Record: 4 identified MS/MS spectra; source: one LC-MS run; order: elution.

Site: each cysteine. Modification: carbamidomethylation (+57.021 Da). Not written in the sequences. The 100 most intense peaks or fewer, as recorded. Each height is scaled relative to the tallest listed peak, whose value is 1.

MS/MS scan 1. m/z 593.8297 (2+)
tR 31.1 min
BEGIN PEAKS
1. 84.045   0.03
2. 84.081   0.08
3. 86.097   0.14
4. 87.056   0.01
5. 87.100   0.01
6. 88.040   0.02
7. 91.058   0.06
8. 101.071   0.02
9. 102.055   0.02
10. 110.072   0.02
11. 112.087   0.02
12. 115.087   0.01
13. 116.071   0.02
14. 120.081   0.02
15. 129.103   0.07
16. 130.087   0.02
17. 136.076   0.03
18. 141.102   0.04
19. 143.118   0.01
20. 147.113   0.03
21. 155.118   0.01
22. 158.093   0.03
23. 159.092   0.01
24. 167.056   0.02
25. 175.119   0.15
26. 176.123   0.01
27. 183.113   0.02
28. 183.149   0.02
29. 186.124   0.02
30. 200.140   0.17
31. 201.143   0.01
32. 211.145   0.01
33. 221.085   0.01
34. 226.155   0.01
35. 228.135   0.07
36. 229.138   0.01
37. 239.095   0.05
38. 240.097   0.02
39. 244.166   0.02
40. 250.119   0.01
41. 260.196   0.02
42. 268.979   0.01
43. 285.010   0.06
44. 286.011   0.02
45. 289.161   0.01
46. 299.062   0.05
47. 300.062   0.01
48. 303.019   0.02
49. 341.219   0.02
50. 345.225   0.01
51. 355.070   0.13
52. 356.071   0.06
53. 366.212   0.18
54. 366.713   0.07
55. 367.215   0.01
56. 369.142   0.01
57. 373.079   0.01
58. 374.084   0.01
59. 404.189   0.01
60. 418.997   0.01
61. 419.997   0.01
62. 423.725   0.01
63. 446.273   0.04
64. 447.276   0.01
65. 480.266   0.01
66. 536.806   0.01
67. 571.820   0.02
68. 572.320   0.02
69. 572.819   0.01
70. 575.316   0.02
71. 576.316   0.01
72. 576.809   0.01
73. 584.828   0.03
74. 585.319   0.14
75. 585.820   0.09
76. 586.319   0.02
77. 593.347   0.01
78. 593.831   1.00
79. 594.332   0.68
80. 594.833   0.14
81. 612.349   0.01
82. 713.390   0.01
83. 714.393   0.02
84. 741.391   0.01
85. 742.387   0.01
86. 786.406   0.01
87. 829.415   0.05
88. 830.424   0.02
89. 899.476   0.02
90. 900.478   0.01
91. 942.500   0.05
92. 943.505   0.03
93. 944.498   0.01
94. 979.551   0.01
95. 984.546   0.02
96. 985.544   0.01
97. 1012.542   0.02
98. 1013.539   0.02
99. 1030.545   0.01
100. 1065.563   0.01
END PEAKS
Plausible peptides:
  NLIDRETGLR - 0.99
Bond coverage: 8 of 9
Precursor neutral mass: 1185.645 Da
Peak labels: 84.045 is imm(E-H2O), 86.097 is imm(L/I), 87.056 is a1, 87.100 is imm(L/I) M+1, 88.040 is imm(D), 102.055 is imm(E), 112.087 is imm(R-NH3), 158.093 is y1-NH3, 175.119 is y1, 176.123 is y1 M+1, 200.140 is a2, 201.143 is a2 M+1, 228.135 is b2, 229.138 is b2 M+1, 341.219 is b3, 345.225 is y3, 366.212 is y6++, 366.713 is y6++ M+1, 367.215 is y6++ M+2, 423.725 is y7++, 446.273 is y4, 447.276 is y4 M+1, 480.266 is y8++, 536.806 is y9++, 575.316 is y5, 576.316 is y5 M+1, 584.828 is precursor-H2O++, 585.319 is precursor-NH3++, 585.820 is precursor-NH3++ M+1, 586.319 is precursor-NH3++ M+2, 593.831 is precursor++, 594.332 is precursor++ M+1, 594.833 is precursor++ M+2, 612.349 is b5, 713.390 is a6, 714.393 is y6-NH3, 741.391 is b6, 829.415 is y7-NH3, 830.424 is y7-NH3 M+1, 942.500 is y8-NH3, 943.505 is y8-NH3 M+1, 984.546 is a9, 985.544 is a9 M+1, 1012.542 is b9, 1013.539 is b9 M+1

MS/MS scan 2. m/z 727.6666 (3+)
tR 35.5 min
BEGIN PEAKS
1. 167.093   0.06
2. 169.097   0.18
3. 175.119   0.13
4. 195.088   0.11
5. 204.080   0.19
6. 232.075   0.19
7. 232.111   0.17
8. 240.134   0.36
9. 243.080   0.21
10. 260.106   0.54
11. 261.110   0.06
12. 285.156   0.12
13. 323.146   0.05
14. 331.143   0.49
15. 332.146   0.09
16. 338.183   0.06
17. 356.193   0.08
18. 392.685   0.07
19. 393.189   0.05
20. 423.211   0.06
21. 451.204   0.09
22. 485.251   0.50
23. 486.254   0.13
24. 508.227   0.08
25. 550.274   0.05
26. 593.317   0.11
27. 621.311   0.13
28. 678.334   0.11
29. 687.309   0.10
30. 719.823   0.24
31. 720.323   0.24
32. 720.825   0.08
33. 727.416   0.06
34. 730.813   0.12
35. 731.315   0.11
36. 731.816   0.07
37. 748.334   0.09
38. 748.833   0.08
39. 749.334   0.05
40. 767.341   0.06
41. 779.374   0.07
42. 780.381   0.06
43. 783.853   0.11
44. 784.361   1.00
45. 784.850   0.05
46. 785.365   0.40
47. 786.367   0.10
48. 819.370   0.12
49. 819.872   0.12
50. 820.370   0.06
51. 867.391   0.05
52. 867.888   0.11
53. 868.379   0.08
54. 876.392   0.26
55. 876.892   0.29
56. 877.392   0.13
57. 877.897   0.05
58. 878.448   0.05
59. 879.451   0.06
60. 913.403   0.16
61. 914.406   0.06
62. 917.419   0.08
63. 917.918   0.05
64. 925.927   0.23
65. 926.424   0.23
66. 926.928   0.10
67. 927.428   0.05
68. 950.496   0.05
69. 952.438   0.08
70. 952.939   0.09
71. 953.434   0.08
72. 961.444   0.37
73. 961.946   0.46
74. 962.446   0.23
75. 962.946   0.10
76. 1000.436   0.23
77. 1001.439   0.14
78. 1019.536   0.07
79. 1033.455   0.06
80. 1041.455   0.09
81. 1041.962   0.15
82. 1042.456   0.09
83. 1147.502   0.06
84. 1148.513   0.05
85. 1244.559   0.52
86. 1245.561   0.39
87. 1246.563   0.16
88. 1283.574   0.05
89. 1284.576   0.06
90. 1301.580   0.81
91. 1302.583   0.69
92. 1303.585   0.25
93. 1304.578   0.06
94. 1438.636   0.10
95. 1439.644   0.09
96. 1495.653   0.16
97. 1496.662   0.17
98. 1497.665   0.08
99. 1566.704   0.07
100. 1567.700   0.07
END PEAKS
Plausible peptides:
  VCAVNAAGHGPFSEPSDFYR - 0.99
Bond coverage: 18 of 19
Precursor neutral mass: 2179.978 Da
Peak labels: 167.093 is int GH-CO, 175.119 is y1, 195.088 is int GH, 204.080 is int CA-CO, 232.075 is int CA, 232.111 is a2, 260.106 is b2, 261.110 is b2 M+1, 285.156 is int AVN, 323.146 is int AGHG, 331.143 is b3, 332.146 is b3 M+1, 338.183 is y2, 356.193 is int AVNA, 392.685 is y6++, 393.189 is y6++ M+1, 485.251 is y3, 486.254 is y3 M+1, 687.309 is y5, 719.823 is y12++, 720.323 is y12++ M+1, 720.825 is y12++ M+2, 748.334 is y13++, 748.833 is y13++ M+1, 749.334 is y13++ M+2, 767.341 is y6-NH3, 783.853 is y14++, 784.361 is y6, 785.365 is y6 M+1, 786.367 is y6 M+2, 819.370 is y15++, 819.872 is y15++ M+1, 820.370 is y15++ M+2, 867.391 is y16-H2O++, 867.888 is y16-H2O++ M+1, 876.392 is y16++, 876.892 is y16++ M+1, 877.392 is y16++ M+2, 877.897 is y16++ M+3, 913.403 is y7, 914.406 is y7 M+1, 917.419 is y17-NH3++, 917.918 is y17-NH3++ M+1, 925.927 is y17++, 926.424 is y17++ M+1, 926.928 is y17++ M+2, 927.428 is y17++ M+3, 952.438 is y18-H2O++, 952.939 is y18-H2O++ M+1, 953.434 is y18-H2O++ M+2, 961.444 is y18++, 961.946 is y18++ M+1, 962.446 is y18++ M+2, 962.946 is y18++ M+3, 1000.436 is y8, 1001.439 is y8 M+1, 1041.455 is y19++, 1041.962 is y19++ M+1, 1042.456 is y19++ M+2, 1147.502 is y9, 1148.513 is y9 M+1, 1244.559 is y10, 1245.561 is y10 M+1, 1246.563 is y10 M+2, 1283.574 is y11-H2O, 1284.576 is y11-H2O M+1, 1301.580 is y11, 1302.583 is y11 M+1, 1303.585 is y11 M+2, 1304.578 is y11 M+3, 1438.636 is y12, 1439.644 is y12 M+1, 1495.653 is y13, 1496.662 is y13 M+1, 1497.665 is y13 M+2, 1566.704 is y14, 1567.700 is y14 M+1

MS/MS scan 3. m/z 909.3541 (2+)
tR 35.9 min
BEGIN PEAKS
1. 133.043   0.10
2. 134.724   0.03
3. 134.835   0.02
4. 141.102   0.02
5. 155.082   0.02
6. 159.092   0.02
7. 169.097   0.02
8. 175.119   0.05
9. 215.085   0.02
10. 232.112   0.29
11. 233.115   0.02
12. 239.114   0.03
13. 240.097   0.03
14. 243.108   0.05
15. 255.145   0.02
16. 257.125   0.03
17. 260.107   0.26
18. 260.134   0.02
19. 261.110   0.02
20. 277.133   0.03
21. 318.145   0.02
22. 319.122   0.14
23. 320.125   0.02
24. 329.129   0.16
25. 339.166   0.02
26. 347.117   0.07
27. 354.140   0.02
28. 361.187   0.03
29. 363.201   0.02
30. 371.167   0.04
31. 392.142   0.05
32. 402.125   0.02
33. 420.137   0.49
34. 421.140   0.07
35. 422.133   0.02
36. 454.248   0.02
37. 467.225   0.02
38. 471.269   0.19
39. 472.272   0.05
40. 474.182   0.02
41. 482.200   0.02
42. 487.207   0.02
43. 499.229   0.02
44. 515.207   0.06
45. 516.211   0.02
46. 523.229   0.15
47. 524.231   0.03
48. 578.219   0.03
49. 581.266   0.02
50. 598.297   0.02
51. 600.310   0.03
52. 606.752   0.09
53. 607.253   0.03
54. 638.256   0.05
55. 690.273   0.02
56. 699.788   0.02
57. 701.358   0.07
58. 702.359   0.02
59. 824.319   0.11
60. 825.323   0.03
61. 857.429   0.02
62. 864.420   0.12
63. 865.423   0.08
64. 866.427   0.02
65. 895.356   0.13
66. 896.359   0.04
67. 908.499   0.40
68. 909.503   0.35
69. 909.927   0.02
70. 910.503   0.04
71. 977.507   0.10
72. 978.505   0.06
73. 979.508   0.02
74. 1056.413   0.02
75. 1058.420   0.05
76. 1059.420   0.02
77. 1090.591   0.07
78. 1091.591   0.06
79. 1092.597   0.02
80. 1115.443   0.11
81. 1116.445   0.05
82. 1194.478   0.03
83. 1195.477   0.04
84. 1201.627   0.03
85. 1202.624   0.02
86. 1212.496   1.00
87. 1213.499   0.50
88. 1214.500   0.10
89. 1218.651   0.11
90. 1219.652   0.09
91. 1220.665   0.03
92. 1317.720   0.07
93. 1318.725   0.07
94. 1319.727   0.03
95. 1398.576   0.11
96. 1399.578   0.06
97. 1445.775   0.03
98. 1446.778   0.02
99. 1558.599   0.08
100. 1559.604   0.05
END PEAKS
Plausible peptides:
  CVCWPGYAGEDCSTR - 0.99
Bond coverage: 11 of 14
Precursor neutral mass: 1816.694 Da
Peak labels: 133.043 is a1, 155.082 is int PG, 159.092 is imm(W), 175.119 is y1, 232.112 is a2, 233.115 is a2 M+1, 260.107 is b2, 261.110 is b2 M+1, 318.145 is int PGY, 319.122 is int CW-CO, 320.125 is int CW-CO M+1, 347.117 is int CW, 363.201 is y3, 392.142 is a3, 402.125 is b3-H2O, 420.137 is b3, 421.140 is b3 M+1, 523.229 is y4, 524.231 is y4 M+1, 606.752 is y11++, 607.253 is y11++ M+1, 638.256 is y5, 699.788 is y12++, 824.319 is y7, 825.323 is y7 M+1, 895.356 is y8, 896.359 is y8 M+1, 1058.420 is y9, 1059.420 is y9 M+1, 1115.443 is y10, 1116.445 is y10 M+1, 1194.478 is y11-H2O, 1195.477 is y11-NH3, 1212.496 is y11, 1213.499 is y11 M+1, 1214.500 is y11 M+2, 1398.576 is y12, 1399.578 is y12 M+1, 1558.599 is y13, 1559.604 is y13 M+1
Probable second peptide in the scan: GGQQQVQLLYTEPGAAR [z=2] - 243.108 is b3, 371.167 is b4, 471.269 is y5, 499.229 is b5, 598.297 is b6, 600.310 is y6, 701.358 is y7, 864.420 is y8, 977.507 is y9, 1090.591 is y10, 1218.651 is y11, 1317.720 is y12, 1445.775 is y13

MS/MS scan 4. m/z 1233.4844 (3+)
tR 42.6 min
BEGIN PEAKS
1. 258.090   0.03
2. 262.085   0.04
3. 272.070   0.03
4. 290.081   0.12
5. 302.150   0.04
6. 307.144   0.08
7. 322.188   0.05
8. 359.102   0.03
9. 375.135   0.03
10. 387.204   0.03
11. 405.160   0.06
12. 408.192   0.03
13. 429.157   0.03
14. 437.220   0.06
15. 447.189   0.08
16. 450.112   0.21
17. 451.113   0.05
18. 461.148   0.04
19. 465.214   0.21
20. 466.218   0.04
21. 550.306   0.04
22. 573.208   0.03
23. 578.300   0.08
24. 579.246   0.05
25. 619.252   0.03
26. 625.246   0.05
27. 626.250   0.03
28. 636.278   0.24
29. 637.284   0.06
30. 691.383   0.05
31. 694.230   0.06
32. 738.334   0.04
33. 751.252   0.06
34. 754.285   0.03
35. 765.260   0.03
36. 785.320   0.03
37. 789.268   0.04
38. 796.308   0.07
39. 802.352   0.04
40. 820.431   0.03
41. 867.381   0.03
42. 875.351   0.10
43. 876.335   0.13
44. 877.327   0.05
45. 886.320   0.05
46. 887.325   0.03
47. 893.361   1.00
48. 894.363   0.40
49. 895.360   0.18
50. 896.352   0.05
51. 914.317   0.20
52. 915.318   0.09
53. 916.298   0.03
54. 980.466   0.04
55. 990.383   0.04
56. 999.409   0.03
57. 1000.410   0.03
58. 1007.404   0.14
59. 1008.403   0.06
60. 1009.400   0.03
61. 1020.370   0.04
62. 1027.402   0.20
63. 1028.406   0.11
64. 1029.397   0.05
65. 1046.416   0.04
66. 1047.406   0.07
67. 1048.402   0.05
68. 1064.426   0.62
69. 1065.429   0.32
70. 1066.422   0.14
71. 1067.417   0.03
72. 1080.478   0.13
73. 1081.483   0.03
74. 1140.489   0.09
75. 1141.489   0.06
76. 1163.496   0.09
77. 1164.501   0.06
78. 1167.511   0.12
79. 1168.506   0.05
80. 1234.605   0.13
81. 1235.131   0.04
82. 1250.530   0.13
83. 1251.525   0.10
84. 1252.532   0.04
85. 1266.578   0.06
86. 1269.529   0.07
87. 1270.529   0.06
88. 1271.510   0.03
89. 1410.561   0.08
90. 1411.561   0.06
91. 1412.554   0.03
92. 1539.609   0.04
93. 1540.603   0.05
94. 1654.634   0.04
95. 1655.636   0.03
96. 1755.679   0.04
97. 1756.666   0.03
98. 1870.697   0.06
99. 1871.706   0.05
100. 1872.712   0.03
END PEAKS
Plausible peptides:
  CECPFGYILEGNECVDTDECSVGNPCGNGTCK - 0.99
Bond coverage: 23 of 31
Precursor neutral mass: 3697.431 Da
Peak labels: 258.090 is int CP, 262.085 is a2, 272.070 is b2-H2O, 290.081 is b2, 302.150 is int PFG, 307.144 is y2, 375.135 is int CVD, 405.160 is int CPF, 408.192 is y3, 429.157 is int GNPC, 447.189 is y8++, 450.112 is b3, 451.113 is b3 M+1, 461.148 is int GNEC, 465.214 is y4, 466.218 is y4 M+1, 578.300 is int PFGYI, 619.252 is y6-NH3, 636.278 is y6, 637.284 is y6 M+1, 691.383 is int PFGYIL, 694.230 is b5, 751.252 is b6, 796.308 is y7, 875.351 is y8-H2O, 876.335 is y8-NH3, 886.320 is a7, 887.325 is a7 M+1, 893.361 is y8, 894.363 is y8 M+1, 895.360 is y8 M+2, 914.317 is b7, 915.318 is b7 M+1, 990.383 is y9-NH3, 999.409 is a8, 1000.410 is a8 M+1, 1007.404 is y9, 1008.403 is y9 M+1, 1009.400 is y9 M+2, 1027.402 is b8, 1028.406 is b8 M+1, 1046.416 is y10-H2O, 1047.406 is y10-NH3, 1048.402 is y10-NH3 M+1, 1064.426 is y10, 1065.429 is y10 M+1, 1140.489 is b9, 1141.489 is b9 M+1, 1163.496 is y11, 1164.501 is y11 M+1, 1250.530 is y12, 1251.525 is y12 M+1, 1252.532 is y12 M+2, 1269.529 is b10, 1270.529 is b10 M+1, 1410.561 is y13, 1411.561 is y13 M+1, 1412.554 is y13 M+2, 1539.609 is y14, 1540.603 is y14 M+1, 1654.634 is y15, 1655.636 is y15 M+1, 1755.679 is y16, 1870.697 is y17, 1871.706 is y17 M+1, 1872.712 is y17 M+2

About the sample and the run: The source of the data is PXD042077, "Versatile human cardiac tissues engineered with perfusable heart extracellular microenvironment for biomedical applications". The sample derives from Sus scrofa domesticus. The sample: material: decellularized heart extracellular matrix hydrogel. The protease used was trypsin. Instrument: Q Exactive HF, HCD.